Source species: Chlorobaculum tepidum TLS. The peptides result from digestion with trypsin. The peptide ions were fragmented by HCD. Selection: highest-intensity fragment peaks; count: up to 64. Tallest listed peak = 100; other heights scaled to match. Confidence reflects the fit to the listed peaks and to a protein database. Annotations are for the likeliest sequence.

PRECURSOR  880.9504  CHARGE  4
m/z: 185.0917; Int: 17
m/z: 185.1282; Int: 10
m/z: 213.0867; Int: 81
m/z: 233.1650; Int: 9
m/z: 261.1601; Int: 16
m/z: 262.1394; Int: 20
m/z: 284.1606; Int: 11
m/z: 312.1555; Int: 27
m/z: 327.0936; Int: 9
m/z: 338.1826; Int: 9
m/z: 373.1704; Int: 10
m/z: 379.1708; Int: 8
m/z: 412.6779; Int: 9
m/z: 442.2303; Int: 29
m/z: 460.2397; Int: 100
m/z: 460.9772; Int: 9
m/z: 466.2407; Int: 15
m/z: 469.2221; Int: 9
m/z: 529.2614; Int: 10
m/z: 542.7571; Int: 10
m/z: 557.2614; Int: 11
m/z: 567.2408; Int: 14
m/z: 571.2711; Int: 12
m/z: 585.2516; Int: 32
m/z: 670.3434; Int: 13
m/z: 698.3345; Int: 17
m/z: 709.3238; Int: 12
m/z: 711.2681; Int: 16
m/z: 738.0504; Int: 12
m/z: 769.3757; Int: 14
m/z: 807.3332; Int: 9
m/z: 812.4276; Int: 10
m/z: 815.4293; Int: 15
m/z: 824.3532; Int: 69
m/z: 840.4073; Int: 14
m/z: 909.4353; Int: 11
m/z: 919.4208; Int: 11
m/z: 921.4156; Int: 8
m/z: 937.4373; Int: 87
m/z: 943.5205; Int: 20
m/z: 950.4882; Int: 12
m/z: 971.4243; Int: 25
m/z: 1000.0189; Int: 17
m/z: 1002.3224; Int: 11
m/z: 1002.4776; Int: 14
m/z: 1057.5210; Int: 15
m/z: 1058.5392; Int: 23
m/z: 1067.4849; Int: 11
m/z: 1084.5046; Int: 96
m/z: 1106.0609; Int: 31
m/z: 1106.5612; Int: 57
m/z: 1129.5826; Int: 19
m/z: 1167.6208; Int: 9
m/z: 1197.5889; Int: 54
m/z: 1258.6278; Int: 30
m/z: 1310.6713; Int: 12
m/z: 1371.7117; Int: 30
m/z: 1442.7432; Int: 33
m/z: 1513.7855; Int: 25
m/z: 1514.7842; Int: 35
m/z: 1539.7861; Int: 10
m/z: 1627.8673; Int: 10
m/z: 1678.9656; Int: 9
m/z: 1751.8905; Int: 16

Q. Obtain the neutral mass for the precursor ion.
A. 3519.772 Da, obtained as 4 × (m/z − 1.00728).

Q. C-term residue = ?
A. Residue: lysine (K).

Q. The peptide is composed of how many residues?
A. The peptide has 32 residues.

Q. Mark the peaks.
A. 185.0917 -> int. PD-CO, 185.1282 -> int. IA, 213.0867 -> int. PD, 233.1650 -> int. LF-CO, 261.1601 -> int. LF, 262.1394 -> y2, 312.1555 -> int. PDV, 338.1826 -> b3, 373.1704 -> int. VGSE, 412.6779 -> b7++, 442.2303 -> y4-H2O, 460.2397 -> y4, 466.2407 -> b4, 469.2221 -> b8++, 542.7571 -> b9++, 571.2711 -> y5-NH3, 585.2516 -> int. PDVGSE, 709.3238 -> b6, 807.3332 -> b7-NH3, 815.4293 -> y7, 824.3532 -> b7, 919.4208 -> b8-H2O, 937.4373 -> b8, 943.5205 -> y8, 950.4882 -> y18++, 1000.0189 -> y19++, 1058.5392 -> y9, 1067.4849 -> b9-NH3, 1084.5046 -> b9, 1106.0609 -> y21++, 1106.5612 -> y21++ M+1, 1129.5826 -> y10, 1197.5889 -> b10, 1258.6278 -> y11, 1310.6713 -> b11, 1371.7117 -> y12, 1442.7432 -> y13, 1513.7855 -> y14, 1514.7842 -> y14 M+1

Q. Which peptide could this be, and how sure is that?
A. LSHQDQDLFLLPDVGSEIAAIEADKNLQPTDK
How sure: firm, 99%
Alternative assignments: none

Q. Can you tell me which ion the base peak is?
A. That's y4 at m/z 460.2397, in other words the last 4 residues (PTDK), charge 1+.

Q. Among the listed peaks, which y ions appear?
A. y2, y4, y7, y8, y9, y10, y11, y12, y13, y14, y18, y19 and y21.

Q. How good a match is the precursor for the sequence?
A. The calculated m/z comes out at 880.9506, for an error of -0.2 ppm.

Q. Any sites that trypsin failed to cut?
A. 1 skipped, after K25.